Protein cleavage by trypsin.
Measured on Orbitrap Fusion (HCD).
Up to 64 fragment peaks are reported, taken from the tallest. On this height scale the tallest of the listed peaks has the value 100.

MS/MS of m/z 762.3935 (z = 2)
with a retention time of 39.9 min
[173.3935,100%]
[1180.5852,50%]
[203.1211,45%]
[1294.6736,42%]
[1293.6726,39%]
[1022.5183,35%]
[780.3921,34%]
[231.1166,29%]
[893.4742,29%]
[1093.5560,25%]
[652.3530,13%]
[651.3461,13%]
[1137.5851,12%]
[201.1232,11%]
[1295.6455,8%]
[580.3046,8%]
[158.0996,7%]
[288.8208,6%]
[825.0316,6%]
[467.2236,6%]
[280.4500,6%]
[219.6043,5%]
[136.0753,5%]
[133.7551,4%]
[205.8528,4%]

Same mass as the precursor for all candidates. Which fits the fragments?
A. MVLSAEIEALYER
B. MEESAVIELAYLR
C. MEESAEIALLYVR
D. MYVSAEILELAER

Best fit: A
Matched ions (b and y): 10 for A, 0 for B, 0 for C and 0 for D.

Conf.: 99%
Labelled peaks:
imm. Y	136.08
int(LS)	201.12
a2	203.12
b2	231.12
y3	467.22
y4	580.30
y5	651.35
y6	780.39
y7	893.47
y8	1022.52
y9	1093.56
y10	1180.59
y11	1293.67
y11+i	1294.67